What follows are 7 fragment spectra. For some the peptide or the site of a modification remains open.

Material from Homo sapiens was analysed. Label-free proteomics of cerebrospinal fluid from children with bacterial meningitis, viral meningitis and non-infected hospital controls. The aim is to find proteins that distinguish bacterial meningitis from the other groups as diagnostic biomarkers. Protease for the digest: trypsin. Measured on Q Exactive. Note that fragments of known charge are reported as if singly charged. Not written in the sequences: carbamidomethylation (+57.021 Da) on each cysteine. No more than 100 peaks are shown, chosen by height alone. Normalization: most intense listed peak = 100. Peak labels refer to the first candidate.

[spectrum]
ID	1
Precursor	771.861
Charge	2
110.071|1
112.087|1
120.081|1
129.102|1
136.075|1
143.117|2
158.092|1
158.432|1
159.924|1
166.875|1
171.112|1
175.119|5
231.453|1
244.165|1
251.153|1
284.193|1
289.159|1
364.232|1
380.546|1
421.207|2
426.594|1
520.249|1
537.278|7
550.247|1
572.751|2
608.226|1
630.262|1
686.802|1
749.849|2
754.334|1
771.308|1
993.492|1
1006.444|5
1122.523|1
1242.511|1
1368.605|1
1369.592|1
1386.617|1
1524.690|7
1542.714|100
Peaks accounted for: 112.087 Imm-R-NH3, 120.081 Imm-F, 143.117 a2, 158.092 y1-NH3, 171.112 b2, 175.119 y1, 284.193 b3, 289.159 y2, 421.207 b4, 520.249 y4-NH3, 537.278 y4, 550.247 b5, 630.262 y10(2+), 686.802 y11(2+), 1006.444 b9, 1122.523 y9, 1242.511 y10-NH3, 1368.605 b12, 1542.714 p
Likeliest peptide: GLIDEVNQDFTNR + a sodium ion in place of a proton (+21.982 Da) (site open) (confidence 40%); something else (confidence 60%)

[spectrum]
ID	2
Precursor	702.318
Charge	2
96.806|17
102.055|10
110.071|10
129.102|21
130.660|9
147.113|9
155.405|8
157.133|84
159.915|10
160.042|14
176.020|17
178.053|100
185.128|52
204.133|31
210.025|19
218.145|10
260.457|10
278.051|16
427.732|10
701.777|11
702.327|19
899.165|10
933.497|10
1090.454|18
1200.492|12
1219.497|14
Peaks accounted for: 102.055 Imm-E, 129.102 y1-H2O, 147.113 y1, 157.133 a2, 185.128 b2, 204.133 y2, 1090.454 y9, 1200.492 b10, 1219.497 y10
Likeliest peptide: ALEESNYELEGK plus a sodium ion in place of a proton (+21.982 Da), site not determined (confidence 40%); something else (confidence 60%)

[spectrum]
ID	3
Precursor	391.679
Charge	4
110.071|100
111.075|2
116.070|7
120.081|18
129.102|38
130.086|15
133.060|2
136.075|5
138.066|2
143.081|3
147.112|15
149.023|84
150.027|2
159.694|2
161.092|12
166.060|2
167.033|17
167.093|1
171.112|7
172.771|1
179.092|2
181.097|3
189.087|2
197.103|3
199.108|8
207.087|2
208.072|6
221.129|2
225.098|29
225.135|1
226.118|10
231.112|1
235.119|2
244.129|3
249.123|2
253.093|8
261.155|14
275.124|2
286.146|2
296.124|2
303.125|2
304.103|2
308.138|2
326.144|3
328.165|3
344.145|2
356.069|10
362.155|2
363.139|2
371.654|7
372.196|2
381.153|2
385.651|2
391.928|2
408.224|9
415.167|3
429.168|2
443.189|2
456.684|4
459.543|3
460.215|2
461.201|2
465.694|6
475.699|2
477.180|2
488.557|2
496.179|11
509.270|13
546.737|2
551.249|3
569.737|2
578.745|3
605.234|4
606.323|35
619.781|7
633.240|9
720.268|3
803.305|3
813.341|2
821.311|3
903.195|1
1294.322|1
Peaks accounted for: 110.071 Imm-H, 111.075 Imm-H iso1, 120.081 Imm-F, 129.102 y1-H2O, 130.086 y1-NH3, 147.112 y1, 161.092 a2, 171.112 int PT-CO, 181.097 int PT-H2O, 189.087 b2, 197.103 int SH-CO, 199.108 int PT, 207.087 int SH-H2O, 221.129 int TF-CO, 225.098 int SH, 231.112 int TF-H2O, 235.119 int HP, 244.129 y2-NH3, 249.123 int TF, 253.093 int HD, 261.155 y2, 275.124 int HH, 308.138 b3-H2O, 326.144 b3, 344.145 int SHH-H2O, 362.155 int SHH, 372.196 y6(2+), 381.153 int HDQ, 408.224 y3, 460.215 int PTFN, 477.180 int SHHD, 496.179 int HDQD, 509.270 y4, 551.249 y9(2+), 569.737 b10-H2O(2+), 578.745 b10(2+), 606.323 y5, 619.781 y10(2+), 803.305 b7-H2O, 821.311 b7
Likeliest peptide: TSHHDQDHPTFNK (confidence 99%)
Share of listed intensity explained: 63% | Specificity: one end was not made by the enzyme

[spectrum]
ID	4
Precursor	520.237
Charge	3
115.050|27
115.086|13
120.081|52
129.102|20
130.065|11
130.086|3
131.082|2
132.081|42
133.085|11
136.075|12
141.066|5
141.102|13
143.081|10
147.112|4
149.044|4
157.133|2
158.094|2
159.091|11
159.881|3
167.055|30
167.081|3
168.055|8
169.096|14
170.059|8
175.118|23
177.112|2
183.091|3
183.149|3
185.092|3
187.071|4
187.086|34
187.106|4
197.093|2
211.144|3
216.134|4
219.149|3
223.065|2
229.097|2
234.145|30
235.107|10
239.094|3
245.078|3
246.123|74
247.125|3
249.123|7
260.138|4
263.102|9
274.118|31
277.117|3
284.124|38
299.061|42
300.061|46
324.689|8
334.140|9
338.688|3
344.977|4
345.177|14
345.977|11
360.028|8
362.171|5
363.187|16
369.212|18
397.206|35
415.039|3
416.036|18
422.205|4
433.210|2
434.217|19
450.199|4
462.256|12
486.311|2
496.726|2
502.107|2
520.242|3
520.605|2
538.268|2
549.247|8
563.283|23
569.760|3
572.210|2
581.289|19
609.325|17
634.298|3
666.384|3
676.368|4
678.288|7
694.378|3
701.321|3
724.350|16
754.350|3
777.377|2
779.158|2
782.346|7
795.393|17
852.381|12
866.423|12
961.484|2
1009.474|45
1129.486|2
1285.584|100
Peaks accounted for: 120.081 Imm-F, 158.094 y1-NH3, 159.091 Imm-W, 175.118 y1, 246.123 a2, 247.125 a2 iso1, 274.118 b2, 362.171 int E[Cation:Na]PL, 434.217 y3, 549.247 y4, 569.760 y9(2+), 572.210 b4, 678.288 y5, 754.350 a6, 782.346 b6, 1285.584 y10
Likeliest peptide: SWFEPLVEDMQR + a sodium ion in place of a proton (+21.982 Da) (site open) (confidence 90%)

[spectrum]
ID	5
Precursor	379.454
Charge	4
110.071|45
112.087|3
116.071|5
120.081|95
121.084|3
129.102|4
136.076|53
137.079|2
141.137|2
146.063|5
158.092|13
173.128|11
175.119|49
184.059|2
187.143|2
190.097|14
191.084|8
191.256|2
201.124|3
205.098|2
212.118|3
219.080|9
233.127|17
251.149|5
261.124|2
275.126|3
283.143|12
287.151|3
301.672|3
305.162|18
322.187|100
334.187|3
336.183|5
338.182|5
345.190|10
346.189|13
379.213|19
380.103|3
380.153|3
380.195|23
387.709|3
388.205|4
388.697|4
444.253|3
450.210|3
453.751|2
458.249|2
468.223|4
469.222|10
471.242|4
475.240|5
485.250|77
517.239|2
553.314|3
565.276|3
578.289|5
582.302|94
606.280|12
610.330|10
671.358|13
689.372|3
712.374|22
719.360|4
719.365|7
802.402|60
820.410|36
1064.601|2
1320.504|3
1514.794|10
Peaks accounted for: 110.071 Imm-H, 112.087 Imm-R-NH3, 120.081 Imm-F, 121.084 Imm-F iso1, 136.076 Imm-Y, 137.079 Imm-Y iso1, 158.092 y1-NH3, 173.128 int SL-CO, 175.119 y1, 191.084 a2, 201.124 int SL, 219.080 b2, 233.127 int PY-CO, 251.149 int LH, 261.124 int PY, 275.126 int HH, 283.143 y4-NH3(2+), 305.162 y2-NH3, 322.187 y2, 338.182 int SLH, 458.249 b8-H2O(2+), 468.223 y3-NH3, 469.222 b4, 475.240 int SLHH, 485.250 y3, 565.276 y4-NH3, 578.289 a5, 582.302 y4, 606.280 b5, 719.365 b6, 802.402 b7-H2O, 820.410 b7, 1514.794 p
Likeliest peptide: MSLHHLTIPYFR (confidence 99%)
Share of listed intensity explained: 79% | Specificity: one end was not made by the enzyme

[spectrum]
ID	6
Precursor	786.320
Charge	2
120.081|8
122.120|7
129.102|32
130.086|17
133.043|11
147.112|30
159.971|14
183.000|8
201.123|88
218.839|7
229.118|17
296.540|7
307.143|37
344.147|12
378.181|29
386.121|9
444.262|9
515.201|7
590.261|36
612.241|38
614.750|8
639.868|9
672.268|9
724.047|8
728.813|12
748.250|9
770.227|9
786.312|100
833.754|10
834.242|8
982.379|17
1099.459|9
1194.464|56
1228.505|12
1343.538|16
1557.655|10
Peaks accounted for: 129.102 y1-H2O, 130.086 y1-NH3, 133.043 Imm-C(cam), 147.112 y1, 201.123 a2, 229.118 b2, 307.143 y2, 344.147 b3, 378.181 y3, 590.261 y5, 614.750 y10(2+), 672.268 y11(2+), 728.813 y12(2+), 770.227 b6, 982.379 b8, 1099.459 y9, 1194.464 b10, 1228.505 y10, 1343.538 y11
Likeliest peptide: DIDECDIVPDACK, carrying a sodium ion in place of a proton (+21.982 Da) at an undetermined site (confidence 90%)

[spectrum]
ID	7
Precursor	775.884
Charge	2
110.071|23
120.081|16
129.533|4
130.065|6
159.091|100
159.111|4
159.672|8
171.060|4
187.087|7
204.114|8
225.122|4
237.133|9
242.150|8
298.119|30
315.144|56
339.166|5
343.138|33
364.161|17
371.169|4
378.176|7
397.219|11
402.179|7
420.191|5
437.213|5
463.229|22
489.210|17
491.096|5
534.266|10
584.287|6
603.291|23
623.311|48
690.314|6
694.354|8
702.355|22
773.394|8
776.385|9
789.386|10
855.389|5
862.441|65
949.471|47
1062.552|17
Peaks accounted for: 110.071 Imm-H, 159.091 Imm-W, 237.133 int HV, 242.150 y3-H2O, 315.144 int WQ, 343.138 b3-H2O, 364.161 int PEH, 397.219 y4, 402.179 int SWQ, 437.213 int EHVA, 463.229 int PEHV, 489.210 b4, 534.266 int PEHVA, 584.287 b5-H2O, 603.291 int PAAPEH, 623.311 y6, 694.354 y7, 862.441 y9, 949.471 y10, 1062.552 y11
Likeliest peptide: SSWQLSPAAPEHVAA (confidence 90%)
Share of listed intensity explained: 75% | Specificity: one end was not made by the enzyme